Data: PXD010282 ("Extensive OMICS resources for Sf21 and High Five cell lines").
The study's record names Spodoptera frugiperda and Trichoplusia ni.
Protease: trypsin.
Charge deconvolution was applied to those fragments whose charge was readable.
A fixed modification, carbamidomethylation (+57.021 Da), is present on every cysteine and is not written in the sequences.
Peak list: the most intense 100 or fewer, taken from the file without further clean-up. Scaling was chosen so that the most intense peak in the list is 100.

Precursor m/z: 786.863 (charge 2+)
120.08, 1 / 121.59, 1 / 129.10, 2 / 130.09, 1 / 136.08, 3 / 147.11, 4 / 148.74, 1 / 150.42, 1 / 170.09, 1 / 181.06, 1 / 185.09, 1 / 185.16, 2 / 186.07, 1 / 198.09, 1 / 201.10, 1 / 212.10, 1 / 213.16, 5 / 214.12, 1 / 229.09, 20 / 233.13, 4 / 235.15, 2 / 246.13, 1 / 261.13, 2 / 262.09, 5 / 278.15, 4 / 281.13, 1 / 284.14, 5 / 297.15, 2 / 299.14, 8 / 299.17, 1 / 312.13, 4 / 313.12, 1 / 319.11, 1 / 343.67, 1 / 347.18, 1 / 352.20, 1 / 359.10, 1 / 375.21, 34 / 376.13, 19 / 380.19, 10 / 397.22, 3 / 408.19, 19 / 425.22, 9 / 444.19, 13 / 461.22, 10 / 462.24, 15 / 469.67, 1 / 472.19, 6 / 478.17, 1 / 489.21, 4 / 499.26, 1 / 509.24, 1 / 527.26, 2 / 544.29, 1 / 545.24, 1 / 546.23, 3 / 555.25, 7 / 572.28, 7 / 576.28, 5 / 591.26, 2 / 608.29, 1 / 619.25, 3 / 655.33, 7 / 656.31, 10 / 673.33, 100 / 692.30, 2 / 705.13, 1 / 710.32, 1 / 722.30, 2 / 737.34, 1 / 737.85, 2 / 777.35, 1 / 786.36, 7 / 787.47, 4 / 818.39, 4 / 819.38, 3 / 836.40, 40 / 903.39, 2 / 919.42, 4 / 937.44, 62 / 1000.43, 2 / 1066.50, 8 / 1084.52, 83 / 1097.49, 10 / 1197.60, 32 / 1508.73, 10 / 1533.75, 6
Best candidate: GGNM[+15.9949]LFTYPNSPMK
Probability: 99%
Competing matches: nothing close
Chemical formula: C69H105N17O21S2; Share of listed intensity explained: 77%; Bonds covered: 11 of 13; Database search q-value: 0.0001; Protein: Sulfide:quinone oxidoreductase, mitochondrial (LOC113494746, A0A7E5VLC4); Species: Trichoplusia ni; Order taken from the database: G1-N3
What each peak is:
ion	m/z
imm(F)	120.08
y1-H2O	129.10
y1-NH3	130.09
imm(Y)	136.08
y1	147.11
int SP	185.09
int PN	212.10
b3	229.09
y2-NH3	261.13
int NM[+15.9949]	262.09
y2	278.15
int PNS-H2O	281.13
int PNS	299.14
b4-CH4SO	312.13
int GNM[+15.9949]	319.11
b4-NH3	359.10
y3	375.21
b4	376.13
b5-CH4SO	425.22
a5	461.22
y4	462.24
b5-NH3	472.19
b5	489.21
int FTYP	509.24
b6-CH4SO	572.28
y5	576.28
b6-NH3	619.25
y6-H2O	655.33
y6-NH3	656.31
y6	673.33
y7-H2O	818.39
y7-NH3	819.38
y7	836.40
y8	937.44
y9-H2O	1066.50
y9	1084.52
y10	1197.60